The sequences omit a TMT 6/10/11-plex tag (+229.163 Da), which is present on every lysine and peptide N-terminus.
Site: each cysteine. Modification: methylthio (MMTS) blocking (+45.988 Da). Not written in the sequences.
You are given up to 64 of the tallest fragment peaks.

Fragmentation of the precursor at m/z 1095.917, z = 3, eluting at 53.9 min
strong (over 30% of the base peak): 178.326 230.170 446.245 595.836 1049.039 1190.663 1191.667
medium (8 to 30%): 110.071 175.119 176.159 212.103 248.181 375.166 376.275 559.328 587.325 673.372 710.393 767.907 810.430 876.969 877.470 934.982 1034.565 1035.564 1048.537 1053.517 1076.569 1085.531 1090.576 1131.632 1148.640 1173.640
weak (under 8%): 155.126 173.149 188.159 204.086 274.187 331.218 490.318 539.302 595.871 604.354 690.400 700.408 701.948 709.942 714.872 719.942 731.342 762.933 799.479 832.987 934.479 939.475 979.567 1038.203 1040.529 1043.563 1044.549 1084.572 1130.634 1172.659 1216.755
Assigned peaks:
* 175.12 = y1
* 274.19 = y2
* 604.35 = y5
* 979.57 = y8
* 1190.66 = y10
* 595.84 = y10++
* 331.22 = b1
* 446.25 = b2
* 559.33 = b3
* 673.37 = b4
* 810.43 = b5
* 939.48 = b6
* 1053.52 = b7
* 876.97 = b12++
* 934.48 = b13++
* 1048.54 = b15++
* 587.33 = y5-NH3
* 700.41 = y6-NH3
* 799.48 = y7-NH3
* 1172.66 = y10-H2O
* 1173.64 = y10-NH3
* 212.10 = internal PN
* 375.17 = internal PNY
* 110.07 = H immonium
* 230.17 = intact tag
* 877.47 = b12++ 13C
* 1191.67 = y10 13C
Best candidate: TDLNHENLKGGDDLDPNYVLSSRVR (confidence 0.99)
Elemental formula: C135[13C]8H231N39[15N]2O47; Calculated monoisotopic mass: 3284.7155 Da; Matched intensity: 57%; Protein: Creatine kinase M-type (Ckm, P07310); Location: 108-132; Order not fixed by the main ion series: L8-D12, L14-D15, P16-N17, Y18-L20, S21-R23

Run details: The sample originates from Mus musculus. Sample conditions: strain: C57BL/6J; material: quadriceps muscle; extract: TiO2 phosphopeptide enrichment (acetyl-lysine flow-through); sex: male; mixed groups: young, aged, aged + Corylin, pooled reference. Digestion was done with trypsin. The instrument in this experiment was Orbitrap Fusion Lumos.